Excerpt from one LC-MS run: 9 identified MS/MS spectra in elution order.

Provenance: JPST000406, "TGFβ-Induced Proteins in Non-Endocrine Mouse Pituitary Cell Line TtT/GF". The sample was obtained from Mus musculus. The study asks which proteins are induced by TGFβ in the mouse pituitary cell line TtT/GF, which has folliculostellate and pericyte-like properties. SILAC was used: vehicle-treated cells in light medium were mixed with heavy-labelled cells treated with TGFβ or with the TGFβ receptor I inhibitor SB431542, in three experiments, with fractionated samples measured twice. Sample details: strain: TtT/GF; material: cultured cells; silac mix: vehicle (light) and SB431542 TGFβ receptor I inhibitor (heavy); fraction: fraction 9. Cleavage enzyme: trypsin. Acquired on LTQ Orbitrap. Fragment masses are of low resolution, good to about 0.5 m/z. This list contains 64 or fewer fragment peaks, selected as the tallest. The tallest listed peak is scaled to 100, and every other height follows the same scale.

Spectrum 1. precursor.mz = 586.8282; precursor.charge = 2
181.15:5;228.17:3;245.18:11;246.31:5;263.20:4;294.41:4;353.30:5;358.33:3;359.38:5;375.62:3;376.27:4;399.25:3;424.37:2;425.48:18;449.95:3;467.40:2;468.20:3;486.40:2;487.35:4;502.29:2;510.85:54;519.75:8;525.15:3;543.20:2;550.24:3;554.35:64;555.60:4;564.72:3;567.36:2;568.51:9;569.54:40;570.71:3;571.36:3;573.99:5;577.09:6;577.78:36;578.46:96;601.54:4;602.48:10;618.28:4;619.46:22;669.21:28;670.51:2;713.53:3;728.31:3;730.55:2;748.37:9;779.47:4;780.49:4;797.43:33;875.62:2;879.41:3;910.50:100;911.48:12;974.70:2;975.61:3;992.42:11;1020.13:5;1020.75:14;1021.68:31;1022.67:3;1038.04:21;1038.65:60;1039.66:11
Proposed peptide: K[+6.0201]QLQDEMLR[+6.0201] (confidence 99%)
Precursor mass error: -0.3 ppm
From protein: Prelamin-A/C (Lmna, P48678)
Protein positions: 181-189
Protein's organism: Mus musculus
Neutral mass: 1171.642 Da
Annotation: 181.15 y1; 245.18 b2-H2O; 263.20 b2; 294.41 y2; 358.33 b3-H2O; 359.38 b3-NH3; 376.27 b3; 399.25 y6^2; 425.48 y3; 486.40 b4-H2O; 487.35 b4-NH3; 554.35 y4; 577.78 parent-H2O^2; 602.48 b5-NH3; 619.46 b5; 669.21 y5; 730.55 b6-H2O; 748.37 b6; 779.47 y6-H2O; 797.43 y6; 879.41 b7; 910.50 y7; 911.48 y7 isotope; 975.61 b8-NH3; 992.42 b8; 1038.65 y8; 1039.66 y8 isotope

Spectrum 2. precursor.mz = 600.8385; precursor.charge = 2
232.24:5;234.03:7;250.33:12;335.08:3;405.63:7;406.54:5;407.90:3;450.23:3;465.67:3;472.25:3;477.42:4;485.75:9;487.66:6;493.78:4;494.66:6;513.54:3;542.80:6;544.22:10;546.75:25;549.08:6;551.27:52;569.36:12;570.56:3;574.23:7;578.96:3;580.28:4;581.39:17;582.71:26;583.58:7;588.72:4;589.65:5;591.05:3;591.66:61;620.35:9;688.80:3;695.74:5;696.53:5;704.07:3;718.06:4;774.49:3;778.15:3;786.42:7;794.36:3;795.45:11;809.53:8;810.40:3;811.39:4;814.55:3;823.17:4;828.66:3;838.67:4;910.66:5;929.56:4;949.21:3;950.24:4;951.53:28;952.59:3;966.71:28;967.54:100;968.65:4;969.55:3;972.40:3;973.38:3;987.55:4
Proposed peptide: VK[+6.0201]GDVDMSLPK[+6.0201] (confidence 99%)
Precursor mass error: +0.1 ppm
From protein: AHNAK nucleoprotein (Ahnak, E9Q616)
Protein's organism: Mus musculus
Neutral mass: 1199.662 Da
Annotation: 232.24 y2-H2O; 250.33 y2; 551.27 y10^2; 581.39 y5; 591.66 parent-H2O^2; 620.35 b6; 795.45 y7; 951.53 b9; 952.59 b9 isotope; 967.54 y9; 968.65 y9 isotope

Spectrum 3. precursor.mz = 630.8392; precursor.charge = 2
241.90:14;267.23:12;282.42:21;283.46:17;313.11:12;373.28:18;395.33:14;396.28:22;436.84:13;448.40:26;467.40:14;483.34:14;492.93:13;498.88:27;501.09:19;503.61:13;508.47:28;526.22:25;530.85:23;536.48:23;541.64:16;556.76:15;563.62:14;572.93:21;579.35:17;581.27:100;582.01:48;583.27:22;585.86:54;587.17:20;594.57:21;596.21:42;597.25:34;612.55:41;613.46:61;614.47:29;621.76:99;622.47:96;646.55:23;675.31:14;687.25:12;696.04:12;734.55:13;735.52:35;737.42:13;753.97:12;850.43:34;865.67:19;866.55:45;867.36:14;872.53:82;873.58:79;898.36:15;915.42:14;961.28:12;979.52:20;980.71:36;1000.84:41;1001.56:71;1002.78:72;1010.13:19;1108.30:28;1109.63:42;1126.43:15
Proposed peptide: VC[+57.0215]EHLNLLEK[+6.0201] (confidence 99%)
Precursor mass error: -0.1 ppm
Neutral mass: 1259.664 Da
Annotation: 395.33 y3; 436.84 y7^2; 508.47 y4; 526.22 b4; 581.27 y9^2; 621.76 parent-H2O^2; 735.52 y6; 866.55 b7; 867.36 b7 isotope; 872.53 y7; 979.52 b8; 1001.56 y8

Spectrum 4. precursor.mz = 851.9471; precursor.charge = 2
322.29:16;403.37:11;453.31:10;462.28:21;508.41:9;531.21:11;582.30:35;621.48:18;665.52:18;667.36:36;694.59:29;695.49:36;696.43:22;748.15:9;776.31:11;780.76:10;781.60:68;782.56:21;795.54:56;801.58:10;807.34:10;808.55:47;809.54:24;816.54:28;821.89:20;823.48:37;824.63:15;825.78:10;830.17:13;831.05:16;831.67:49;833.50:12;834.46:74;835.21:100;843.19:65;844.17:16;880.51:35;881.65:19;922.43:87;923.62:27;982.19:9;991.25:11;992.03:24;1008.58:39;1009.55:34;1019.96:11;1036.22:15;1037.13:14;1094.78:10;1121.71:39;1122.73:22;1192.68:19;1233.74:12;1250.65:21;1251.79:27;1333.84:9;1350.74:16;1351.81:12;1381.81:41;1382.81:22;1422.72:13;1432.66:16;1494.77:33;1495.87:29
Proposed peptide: AHLMEIQVNGGTVAEK[+6.0201] (confidence 99%)
Precursor mass error: -1.1 ppm
From protein: Large ribosomal subunit protein uL3 (Rpl3, P27659)
Protein positions: 178-193
Protein's organism: Mus musculus
Neutral mass: 1701.880 Da
Annotation: 322.29 b3; 453.31 b4; 582.30 b5; 667.36 y7; 695.49 b6; 748.15 y14^2; 781.60 y8; 782.56 y8 isotope; 795.54 a7; 816.54 y15^2; 823.48 b7; 824.63 b7 isotope; 843.19 parent-H2O^2; 880.51 y9; 881.65 y9 isotope; 922.43 b8; 923.62 b8 isotope; 1008.58 y10; 1121.71 y11; 1122.73 y11 isotope; 1233.74 b12-H2O or y12-NH3; 1250.65 y12; 1251.79 b12; 1333.84 b13-NH3; 1350.74 b13; 1351.81 b13 isotope; 1381.81 y13; 1382.81 y13 isotope; 1494.77 y14; 1495.87 y14 isotope

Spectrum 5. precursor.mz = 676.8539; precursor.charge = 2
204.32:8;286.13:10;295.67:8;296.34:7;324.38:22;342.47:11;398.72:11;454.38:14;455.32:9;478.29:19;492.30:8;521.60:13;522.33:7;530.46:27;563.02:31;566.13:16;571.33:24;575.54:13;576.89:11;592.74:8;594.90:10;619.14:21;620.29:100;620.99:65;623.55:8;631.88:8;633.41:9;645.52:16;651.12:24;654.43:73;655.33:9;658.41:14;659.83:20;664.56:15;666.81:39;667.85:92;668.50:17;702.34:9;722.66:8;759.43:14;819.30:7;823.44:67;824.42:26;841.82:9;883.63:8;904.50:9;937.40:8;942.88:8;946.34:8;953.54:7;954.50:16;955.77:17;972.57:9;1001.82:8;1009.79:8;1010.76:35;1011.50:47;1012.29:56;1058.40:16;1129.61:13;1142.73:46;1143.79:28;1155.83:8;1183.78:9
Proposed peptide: LPMGMTAENLAAK[+6.0201] (confidence 99%)
Precursor mass error: -0.2 ppm
From protein: 3-ketoacyl-CoA thiolase, mitochondrial (Acaa2, Q8BWT1)
Protein positions: 159-171
Protein's organism: Mus musculus
Neutral mass: 1351.693 Da
Annotation: 522.33 y5; 530.46 b5; 620.29 y12^2; 633.41 y6-H2O; 651.12 y6; 667.85 parent-H2O^2; 702.34 b7; 823.44 y8; 824.42 y8 isotope; 937.40 y9-NH3; 954.50 y9; 1011.50 y10; 1058.40 b10; 1129.61 b11; 1142.73 y11; 1143.79 y11 isotope

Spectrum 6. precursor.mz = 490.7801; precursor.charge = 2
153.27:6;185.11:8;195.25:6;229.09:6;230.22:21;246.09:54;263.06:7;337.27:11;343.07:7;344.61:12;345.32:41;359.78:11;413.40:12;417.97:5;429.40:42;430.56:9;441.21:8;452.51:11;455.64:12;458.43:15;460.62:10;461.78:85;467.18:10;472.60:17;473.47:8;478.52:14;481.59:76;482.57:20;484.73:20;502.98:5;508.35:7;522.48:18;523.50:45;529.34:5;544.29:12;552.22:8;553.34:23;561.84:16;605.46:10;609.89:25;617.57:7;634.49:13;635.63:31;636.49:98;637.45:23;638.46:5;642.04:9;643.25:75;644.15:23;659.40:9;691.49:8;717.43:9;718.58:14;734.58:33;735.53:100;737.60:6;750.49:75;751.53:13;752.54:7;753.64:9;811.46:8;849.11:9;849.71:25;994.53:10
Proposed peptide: MNVLADALK[+6.0201] (confidence 99%)
Precursor mass error: -1.2 ppm
From protein: Small ribosomal subunit protein uS8 (Rps15a, P62245)
Protein positions: 4-12
Protein's organism: Mus musculus
Neutral mass: 979.546 Da
Annotation: 153.27 y1; 229.09 b2-NH3; 246.09 b2; 337.27 y3; 345.32 b3; 452.51 y4; 458.43 b4; 481.59 parent-H2O^2; 523.50 y5; 529.34 b5; 636.49 y6; 637.45 y6 isotope; 718.58 y7-NH3; 735.53 y7; 811.46 b8-NH3; 849.71 y8

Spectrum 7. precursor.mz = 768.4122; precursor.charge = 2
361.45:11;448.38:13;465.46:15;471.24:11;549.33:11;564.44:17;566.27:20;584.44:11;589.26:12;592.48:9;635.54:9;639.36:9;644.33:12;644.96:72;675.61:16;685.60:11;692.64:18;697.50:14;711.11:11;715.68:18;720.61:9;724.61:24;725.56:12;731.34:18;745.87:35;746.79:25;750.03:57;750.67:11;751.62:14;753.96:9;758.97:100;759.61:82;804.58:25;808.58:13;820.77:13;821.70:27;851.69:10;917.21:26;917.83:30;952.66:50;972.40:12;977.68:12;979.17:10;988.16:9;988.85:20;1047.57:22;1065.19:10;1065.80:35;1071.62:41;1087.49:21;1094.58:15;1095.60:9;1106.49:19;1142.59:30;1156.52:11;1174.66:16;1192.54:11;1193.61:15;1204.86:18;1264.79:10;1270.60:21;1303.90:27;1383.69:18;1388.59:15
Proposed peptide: SPSAQLMEQVAQLK[+6.0201] (confidence 99%)
Precursor mass error: -1.4 ppm
From protein: Dynactin subunit 1 (Dctn1, O08788)
Protein positions: 1183-1196
Protein's organism: Mus musculus
Neutral mass: 1534.810 Da
Annotation: 448.38 y4-NH3; 465.46 y4; 471.24 b5; 564.44 y5; 566.27 b6-H2O; 584.44 b6; 692.64 y6; 697.50 b7-H2O; 758.97 parent-H2O^2; 804.58 y7-NH3; 821.70 y7; 952.66 y8; 972.40 b9; 1065.80 y9; 1071.62 b10; 1142.59 b11; 1193.61 y10; 1264.79 y11; 1270.60 b12; 1383.69 b13

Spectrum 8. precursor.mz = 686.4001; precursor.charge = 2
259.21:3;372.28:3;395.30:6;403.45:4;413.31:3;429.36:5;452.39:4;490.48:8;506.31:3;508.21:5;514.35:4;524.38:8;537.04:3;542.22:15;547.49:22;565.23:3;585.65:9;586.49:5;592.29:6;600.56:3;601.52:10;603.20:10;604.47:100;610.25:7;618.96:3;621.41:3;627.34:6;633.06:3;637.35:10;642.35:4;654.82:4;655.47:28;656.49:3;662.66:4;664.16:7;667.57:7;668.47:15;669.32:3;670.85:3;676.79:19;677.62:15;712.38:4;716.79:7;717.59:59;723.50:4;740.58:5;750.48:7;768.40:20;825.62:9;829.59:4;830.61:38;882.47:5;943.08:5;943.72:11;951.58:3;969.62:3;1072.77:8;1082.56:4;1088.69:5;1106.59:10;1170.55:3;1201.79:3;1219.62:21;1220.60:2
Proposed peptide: GLEELLIGGSHLK[+6.0201] (confidence 99%)
Precursor mass error: -0.6 ppm
From protein: Collagen alpha-1(VI) chain (Col6a1, Q04857)
Protein positions: 135-147
Protein's organism: Mus musculus
Neutral mass: 1370.786 Da
Annotation: 403.45 y3; 429.36 b4; 490.48 y4; 514.35 a5; 524.38 b5-H2O; 537.04 y10^2; 542.22 b5; 547.49 y5; 601.52 y11^2 or b12-H2O^2; 604.47 y6; 637.35 b6-H2O; 655.47 b6; 656.49 b6 isotope; 717.59 y7; 740.58 a7; 750.48 b7-H2O; 825.62 b8; 830.61 y8; 882.47 b9; 943.72 y9; 951.58 b10-H2O; 969.62 b10; 1072.77 y10; 1088.69 b11-H2O; 1106.59 b11

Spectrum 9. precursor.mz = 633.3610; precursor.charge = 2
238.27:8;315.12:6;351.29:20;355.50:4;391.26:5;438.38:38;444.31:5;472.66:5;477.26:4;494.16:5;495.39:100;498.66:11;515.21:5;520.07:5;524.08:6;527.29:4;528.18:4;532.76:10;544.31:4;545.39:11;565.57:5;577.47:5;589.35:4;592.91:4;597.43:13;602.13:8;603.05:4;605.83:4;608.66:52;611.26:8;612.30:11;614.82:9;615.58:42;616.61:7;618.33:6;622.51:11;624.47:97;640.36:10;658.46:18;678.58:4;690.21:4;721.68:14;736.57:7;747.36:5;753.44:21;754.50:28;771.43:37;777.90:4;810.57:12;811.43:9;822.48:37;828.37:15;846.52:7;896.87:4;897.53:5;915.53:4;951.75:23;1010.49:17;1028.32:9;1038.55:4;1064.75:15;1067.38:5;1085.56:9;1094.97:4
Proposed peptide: NSLETLLGSIGR[+6.0201] (confidence 99%)
Precursor mass error: -0.6 ppm
From protein: COMM domain-containing protein 3 (Commd3, Q63829)
Protein positions: 109-120
Protein's organism: Mus musculus
Neutral mass: 1264.707 Da
Annotation: 238.27 y2; 315.12 b3; 351.29 y3; 438.38 y4; 444.31 b4; 495.39 y5; 527.29 b5-H2O; 528.18 b5-NH3; 545.39 b5; 608.66 y6; 624.47 parent-H2O^2; 640.36 b6-H2O; 658.46 b6; 721.68 y7; 753.44 b7-H2O; 754.50 b7-NH3; 771.43 b7; 810.57 b8-H2O; 822.48 y8; 828.37 b8; 897.53 b9-H2O; 915.53 b9; 951.75 y9; 1064.75 y10; 1085.56 b11